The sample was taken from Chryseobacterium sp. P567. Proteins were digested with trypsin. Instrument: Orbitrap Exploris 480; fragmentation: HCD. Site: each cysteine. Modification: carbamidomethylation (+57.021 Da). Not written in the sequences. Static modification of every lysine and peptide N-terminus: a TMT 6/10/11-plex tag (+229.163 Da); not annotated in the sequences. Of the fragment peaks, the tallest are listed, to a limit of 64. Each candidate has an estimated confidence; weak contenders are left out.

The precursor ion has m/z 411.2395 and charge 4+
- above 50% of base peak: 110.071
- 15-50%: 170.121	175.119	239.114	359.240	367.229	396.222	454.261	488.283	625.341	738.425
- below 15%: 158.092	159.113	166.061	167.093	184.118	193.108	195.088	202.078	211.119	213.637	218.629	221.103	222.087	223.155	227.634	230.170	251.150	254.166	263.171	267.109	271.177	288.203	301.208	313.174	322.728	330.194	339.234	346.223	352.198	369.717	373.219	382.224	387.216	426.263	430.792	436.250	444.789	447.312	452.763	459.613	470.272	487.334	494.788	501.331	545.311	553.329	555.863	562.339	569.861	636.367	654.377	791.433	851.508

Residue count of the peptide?
Length: 12 residues.

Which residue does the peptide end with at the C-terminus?
That is arginine (R).

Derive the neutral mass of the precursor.
A neutral mass of 1640.929 Da follows from (m/z − 1.00728) × 4.

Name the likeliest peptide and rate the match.
#1 HSVTHLLHEALR, probability 99%

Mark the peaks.
ion	m/z
imm H	110.071
y4	488.283
b2	454.261
b1	367.229
y6	738.425
y5	625.341
y1	175.119
y3	359.240
b5(2+)	396.222
internal-TH	239.114
y7	851.508
y5(2+)	313.174
b4	654.377
tag ion	230.170
b1(2+)	184.118
internal-HL	251.150
internal-THL	352.198
b5-18(2+)	387.216
internal-HL-28	223.155
b2(2+)	227.634
y8(2+)	494.788
b4-18	636.367
b3	553.329
b2-18	436.250
b6(2+)	452.763
internal-TH-28	211.119
y2	288.203
y7(2+)	426.263
a1	339.234
y8(3+)	330.194
y9(2+)	545.311
b2-18(2+)	218.629
y4-18	470.272
internal-TH-18	221.103
y2-17	271.177
y1-17	158.092
internal-HE	267.109
b5	791.433
y6(2+)	369.717

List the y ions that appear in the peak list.
y1, y2, y3, y4, y5, y6, y7, y8 and y9.

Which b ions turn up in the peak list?
b1, b2, b3, b4, b5 and b6.